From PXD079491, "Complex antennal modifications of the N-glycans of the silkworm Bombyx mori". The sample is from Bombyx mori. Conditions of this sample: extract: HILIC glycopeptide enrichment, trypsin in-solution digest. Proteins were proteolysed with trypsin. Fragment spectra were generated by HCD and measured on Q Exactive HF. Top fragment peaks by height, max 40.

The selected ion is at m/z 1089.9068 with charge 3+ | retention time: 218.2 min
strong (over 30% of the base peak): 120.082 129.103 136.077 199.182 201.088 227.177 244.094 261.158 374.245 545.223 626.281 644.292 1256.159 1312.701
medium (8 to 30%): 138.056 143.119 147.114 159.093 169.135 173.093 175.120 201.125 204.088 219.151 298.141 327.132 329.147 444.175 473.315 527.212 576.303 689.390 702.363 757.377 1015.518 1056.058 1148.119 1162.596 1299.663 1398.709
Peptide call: AEQDTVISEALTQQEILVHSSEGILSDINK (prob. 0.99)
Modifications: none
Molecular formula: C139H231N37O53
Calculated monoisotopic mass: 3266.6518 Da
Matched intensity: 66%
Source protein: Titin-like protein (Bmtitin1, Q8T102)
Position in protein: 2437-2466
Organism: Bombyx mori
Neutral mass: 3266.699 Da
Peak identities: y_1-H2O = 129.103, y_1 = 147.114, a_2 = 173.093, internal-IL-CO = 199.182, b_2 = 201.088, internal-TV = 201.125, internal-IL = 227.177, internal-QD = 244.094, y_2 = 261.158, b_3 = 329.147, y_3 = 374.245, b_4 = 444.175, b_5-H2O = 527.212, b_5 = 545.223, y_5 = 576.303, b_6-H2O = 626.281, b_6 = 644.292, y_6 = 689.390, b_7 = 757.377, y_19(2+) = 1056.058, y_21(2+) = 1148.119, y_11 = 1162.596, y_23(2+) = 1256.159, y_12 = 1299.663, y_24(2+) = 1312.701